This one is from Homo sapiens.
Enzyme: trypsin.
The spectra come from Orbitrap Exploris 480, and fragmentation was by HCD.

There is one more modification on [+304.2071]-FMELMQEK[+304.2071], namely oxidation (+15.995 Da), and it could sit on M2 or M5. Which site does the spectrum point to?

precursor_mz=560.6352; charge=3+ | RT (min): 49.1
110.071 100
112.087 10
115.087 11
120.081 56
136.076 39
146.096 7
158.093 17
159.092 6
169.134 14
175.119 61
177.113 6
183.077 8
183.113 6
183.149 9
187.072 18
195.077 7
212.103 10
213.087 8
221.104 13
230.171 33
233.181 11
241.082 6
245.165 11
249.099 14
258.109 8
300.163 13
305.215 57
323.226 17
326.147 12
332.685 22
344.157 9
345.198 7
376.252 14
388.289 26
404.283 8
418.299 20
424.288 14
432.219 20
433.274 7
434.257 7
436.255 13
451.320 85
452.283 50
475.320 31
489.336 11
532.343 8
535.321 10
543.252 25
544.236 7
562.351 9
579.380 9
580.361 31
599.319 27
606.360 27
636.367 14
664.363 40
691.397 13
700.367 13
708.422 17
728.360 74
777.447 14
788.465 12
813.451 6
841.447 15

The modified site is M2, giving [+304.2071]-FM[+15.9949]ELMQEK[+304.2071]. b2 at 599.319, b3 at 728.360 and b4 at 841.447 can be explained by M2 but not by M5.

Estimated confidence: confident
Labelled peaks: y1 = 451.320 | y2 = 580.361 | y3 = 708.422 | b1 = 452.283 | b2 = 599.319 | b3 = 728.360 | b4 = 841.447 | y2-H2O = 562.351 | y3-NH3 = 691.397 | b2-CH4SO = 535.321 | b3-CH4SO = 664.363 | b4-CH4SO = 777.447 | a1 = 424.288 | a3 = 700.367 | a4 = 813.451 | immonium F = 120.081 | whole tag = 305.215